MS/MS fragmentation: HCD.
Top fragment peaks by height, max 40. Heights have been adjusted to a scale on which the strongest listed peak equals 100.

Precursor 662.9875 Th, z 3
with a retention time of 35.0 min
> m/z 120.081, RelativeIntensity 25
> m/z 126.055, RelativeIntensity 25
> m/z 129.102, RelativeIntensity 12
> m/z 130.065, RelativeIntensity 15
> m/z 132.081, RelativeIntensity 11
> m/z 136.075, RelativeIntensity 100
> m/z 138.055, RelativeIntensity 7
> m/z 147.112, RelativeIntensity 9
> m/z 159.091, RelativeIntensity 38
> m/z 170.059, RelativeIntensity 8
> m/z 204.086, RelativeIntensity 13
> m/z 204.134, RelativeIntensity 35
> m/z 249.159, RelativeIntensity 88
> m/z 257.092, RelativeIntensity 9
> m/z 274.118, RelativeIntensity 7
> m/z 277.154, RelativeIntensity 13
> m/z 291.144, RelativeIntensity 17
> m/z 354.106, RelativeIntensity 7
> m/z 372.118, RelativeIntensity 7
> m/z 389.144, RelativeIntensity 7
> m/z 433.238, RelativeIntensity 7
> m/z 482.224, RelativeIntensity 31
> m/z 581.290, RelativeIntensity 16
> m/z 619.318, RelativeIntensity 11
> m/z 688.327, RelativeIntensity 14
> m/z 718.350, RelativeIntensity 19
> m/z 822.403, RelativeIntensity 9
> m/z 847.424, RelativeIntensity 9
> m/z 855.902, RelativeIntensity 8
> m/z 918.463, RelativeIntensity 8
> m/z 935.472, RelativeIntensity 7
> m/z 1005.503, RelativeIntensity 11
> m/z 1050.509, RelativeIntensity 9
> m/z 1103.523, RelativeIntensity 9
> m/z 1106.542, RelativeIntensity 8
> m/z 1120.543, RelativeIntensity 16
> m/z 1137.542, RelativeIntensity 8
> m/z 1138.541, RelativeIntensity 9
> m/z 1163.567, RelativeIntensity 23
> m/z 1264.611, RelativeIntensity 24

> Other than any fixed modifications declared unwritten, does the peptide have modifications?
Negative.

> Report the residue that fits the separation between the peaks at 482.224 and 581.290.
The difference is 99.066, which corresponds to valine (V), residue mass 99.068.

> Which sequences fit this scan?
IYGGGFQTGTSSLHVYDGK - 99%

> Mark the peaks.
Imm-F 120.081
y1-H2O 129.102
Imm-Y 136.075
y1 147.112
y2 204.134
a2 249.159
b2 277.154
y4 482.224
y5 581.290
y13-NH3(2+) 688.327
y6 718.350
y17(2+) 855.902
y8 918.463
y9 1005.503
y10 1106.542
y11 1163.567
y12 1264.611